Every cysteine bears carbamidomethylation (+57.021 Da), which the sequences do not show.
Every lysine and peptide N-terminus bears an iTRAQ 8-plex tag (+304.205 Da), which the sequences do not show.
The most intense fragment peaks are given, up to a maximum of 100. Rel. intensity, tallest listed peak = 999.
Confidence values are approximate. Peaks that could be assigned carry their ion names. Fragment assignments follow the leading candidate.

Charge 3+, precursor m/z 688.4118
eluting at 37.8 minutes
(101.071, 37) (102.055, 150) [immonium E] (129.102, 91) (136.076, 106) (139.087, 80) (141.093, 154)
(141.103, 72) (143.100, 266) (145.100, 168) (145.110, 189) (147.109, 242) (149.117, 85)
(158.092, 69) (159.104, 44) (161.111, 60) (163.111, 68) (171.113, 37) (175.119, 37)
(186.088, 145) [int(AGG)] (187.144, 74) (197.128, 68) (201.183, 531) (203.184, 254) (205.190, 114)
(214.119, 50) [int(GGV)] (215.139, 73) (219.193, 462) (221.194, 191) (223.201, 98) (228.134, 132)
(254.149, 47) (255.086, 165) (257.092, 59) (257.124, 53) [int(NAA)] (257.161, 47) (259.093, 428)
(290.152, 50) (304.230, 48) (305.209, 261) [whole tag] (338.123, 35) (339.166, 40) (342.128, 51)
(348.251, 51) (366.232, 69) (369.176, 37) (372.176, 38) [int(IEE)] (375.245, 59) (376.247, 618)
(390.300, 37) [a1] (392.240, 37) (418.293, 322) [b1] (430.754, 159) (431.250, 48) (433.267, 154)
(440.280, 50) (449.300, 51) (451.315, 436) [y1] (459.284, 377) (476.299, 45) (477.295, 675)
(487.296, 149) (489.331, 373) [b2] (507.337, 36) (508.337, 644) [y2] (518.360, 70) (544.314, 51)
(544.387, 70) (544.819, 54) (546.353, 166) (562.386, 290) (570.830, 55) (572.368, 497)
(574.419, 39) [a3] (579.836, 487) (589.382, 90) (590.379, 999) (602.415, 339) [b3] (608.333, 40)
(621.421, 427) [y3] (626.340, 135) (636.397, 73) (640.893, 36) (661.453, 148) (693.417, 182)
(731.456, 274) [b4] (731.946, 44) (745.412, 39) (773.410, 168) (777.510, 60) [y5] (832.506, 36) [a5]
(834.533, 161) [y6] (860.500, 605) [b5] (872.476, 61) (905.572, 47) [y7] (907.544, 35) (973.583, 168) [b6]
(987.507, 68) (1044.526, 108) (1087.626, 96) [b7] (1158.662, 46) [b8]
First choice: LAIEEINAAGGVLGK
Match probability: 99%
Theoretical neutral mass: 2062.2248 Da; Precursor error: -5.4 ppm; Bonds covered: 13 of 14; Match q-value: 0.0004; From protein: ABC-type urea transport system substrate-binding protein (MAE_06220, B0JPD3); Organism: Microcystis aeruginosa; Neutral mass: 2062.214 Da

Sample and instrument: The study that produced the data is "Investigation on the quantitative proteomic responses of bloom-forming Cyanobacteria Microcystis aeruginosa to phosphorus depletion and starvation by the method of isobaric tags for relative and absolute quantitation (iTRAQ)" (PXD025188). This one is from Microcystis aeruginosa. The study asks how phosphorus limitation changes the proteome of the bloom-forming cyanobacterium Microcystis aeruginosa FACHB-905 and its microcystin production. Cultures were grown for 7 days at 5.4, 0.054 or 0 mg/L phosphorus, and biological replicates were combined in one 8-plex iTRAQ experiment. The runs are the 15 SCX fractions of that single labelled mixture. Conditions of this sample: strain: FACHB-905; material: cells; medium: BG-11 with varied phosphorus; time: 7 days; mixed conditions: phosphorus 5.4 mg/L (2 replicates), 0.054 mg/L (3 replicates), 0 mg/L (3 replicates); fraction: SCX fraction 5. Protease: trypsin. Tandem mass spectra were obtained on Q Exactive HF by means of HCD fragmentation.